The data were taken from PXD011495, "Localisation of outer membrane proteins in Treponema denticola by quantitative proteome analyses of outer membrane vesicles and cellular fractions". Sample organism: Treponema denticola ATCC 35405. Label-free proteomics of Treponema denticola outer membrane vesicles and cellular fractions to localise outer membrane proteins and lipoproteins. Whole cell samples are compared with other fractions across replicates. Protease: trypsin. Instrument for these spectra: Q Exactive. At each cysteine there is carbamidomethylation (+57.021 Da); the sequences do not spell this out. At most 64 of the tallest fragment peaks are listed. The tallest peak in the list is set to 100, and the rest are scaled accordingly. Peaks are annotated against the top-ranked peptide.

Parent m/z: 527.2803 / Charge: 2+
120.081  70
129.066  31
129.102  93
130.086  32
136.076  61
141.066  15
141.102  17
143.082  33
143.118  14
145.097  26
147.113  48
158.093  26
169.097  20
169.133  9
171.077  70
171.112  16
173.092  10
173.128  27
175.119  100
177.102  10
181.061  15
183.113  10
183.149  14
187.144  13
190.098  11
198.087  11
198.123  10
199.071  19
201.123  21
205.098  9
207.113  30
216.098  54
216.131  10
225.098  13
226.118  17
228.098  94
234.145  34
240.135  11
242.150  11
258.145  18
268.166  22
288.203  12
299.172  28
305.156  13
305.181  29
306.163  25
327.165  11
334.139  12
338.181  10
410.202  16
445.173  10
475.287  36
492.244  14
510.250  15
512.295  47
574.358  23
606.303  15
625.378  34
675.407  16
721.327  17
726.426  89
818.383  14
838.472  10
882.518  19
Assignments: 147.113 [y1 +K]; 234.145 [y2 +S]; 305.181 [y3 +A]; 475.287 [y5 +GI]; 574.358 [y6 +V]; 675.407 [y7 +T]; 838.472 [y8 +Y]; 216.098 [b2 +TN]; 129.102 [y1-H2O]; 130.086 [y1-NH3]; 216.131 [y2-H2O]; 198.087 [b2-H2O]; 199.071 [b2-NH3]; 240.135 [int(TVG-H2O)]; 242.150 [int(GIA)]; 258.145 [int(TVG)]; 136.076 [immonium Y]
Proposed peptide: TNYTVGIASK (prob. 0.99)
Calculated monoisotopic mass: 1052.5502 Da | Matched intensity: 31% | Bonds covered: 7 of 9 | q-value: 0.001 | Source protein: FemAB family protein (TDE_1739, Q73LX3) | Organism: Treponema denticola | Observed mass: 1052.546 Da | Order not fixed by the main ion series: T1-N2, G6-I7